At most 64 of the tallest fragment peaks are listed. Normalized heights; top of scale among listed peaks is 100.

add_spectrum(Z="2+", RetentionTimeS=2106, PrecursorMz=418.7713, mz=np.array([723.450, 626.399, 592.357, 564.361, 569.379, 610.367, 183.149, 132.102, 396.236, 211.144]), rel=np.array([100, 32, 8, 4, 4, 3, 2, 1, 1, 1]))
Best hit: LPGARPIL 70%; LPPRQLL 25%
Neutral mass: 835.528 Da
Marked peaks (top candidate):
132.102: y1
569.379: y5
626.399: y6
723.450: y7
211.144: b2
592.357: b6
183.149: a2
564.361: a6

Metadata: The sample comes from Homo sapiens. Experimental condition: strain: C1R.B*07:02; material: B-lymphoblastoid cells; genotype: transfected with HLA-B*07:02; treatment: uninfected; extract: HLA class I peptides immunopurified with W6/32 antibody; fraction: pool 5. No protease step here; the peptides were measured undigested. Spectra were acquired on Q Exactive.